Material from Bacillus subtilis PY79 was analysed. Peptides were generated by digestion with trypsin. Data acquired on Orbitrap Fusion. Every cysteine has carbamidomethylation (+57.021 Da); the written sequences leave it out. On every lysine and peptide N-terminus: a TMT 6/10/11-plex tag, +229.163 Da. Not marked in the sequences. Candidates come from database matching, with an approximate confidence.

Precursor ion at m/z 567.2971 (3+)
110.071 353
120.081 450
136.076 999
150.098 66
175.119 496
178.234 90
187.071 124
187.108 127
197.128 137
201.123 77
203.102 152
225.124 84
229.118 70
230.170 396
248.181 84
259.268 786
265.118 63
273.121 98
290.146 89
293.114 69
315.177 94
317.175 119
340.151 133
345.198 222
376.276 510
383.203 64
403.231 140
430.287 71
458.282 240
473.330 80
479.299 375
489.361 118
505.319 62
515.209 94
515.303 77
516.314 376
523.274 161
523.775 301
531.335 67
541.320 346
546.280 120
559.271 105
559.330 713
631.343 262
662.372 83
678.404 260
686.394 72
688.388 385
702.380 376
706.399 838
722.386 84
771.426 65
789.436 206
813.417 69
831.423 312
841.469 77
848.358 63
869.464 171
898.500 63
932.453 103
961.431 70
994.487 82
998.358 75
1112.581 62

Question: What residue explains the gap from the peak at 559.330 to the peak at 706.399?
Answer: The gap is 147.069, which matches phenylalanine (F), residue mass 147.068.

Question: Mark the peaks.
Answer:
175.119 → y1
290.146 → y2
403.231 → y3
516.314 → y4
631.343 → y5
702.380 → y6
831.423 → y7
994.487 → y8
345.198 → b1
458.282 → b2
559.330 → b3
706.399 → b4
869.464 → b5
273.121 → y2-NH3
813.417 → y7-H2O
541.320 → b3-H2O
688.388 → b4-H2O
430.287 → a2
531.335 → a3
678.404 → a4
841.469 → a5
187.071 → int AD
201.123 → int DL-CO
229.118 → int DL
265.118 → int YE-CO
293.114 → int YE
120.081 → imm(F)
136.076 → imm(Y)
230.170 → intact tag

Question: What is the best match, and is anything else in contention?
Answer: {"DLTFYEADLLDR": 0.99}

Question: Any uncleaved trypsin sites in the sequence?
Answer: Missed sites: 0.

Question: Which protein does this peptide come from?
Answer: UDP-glucose 4-epimerase (galE, P55180), residues 51 to 62.

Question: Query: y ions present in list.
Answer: y1, y2, y3, y4, y5, y6, y7 and y8.

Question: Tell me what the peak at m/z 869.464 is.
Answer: m/z 869.464 is due to b5, that is, the first 5 residues (DLTFY), charge 1+.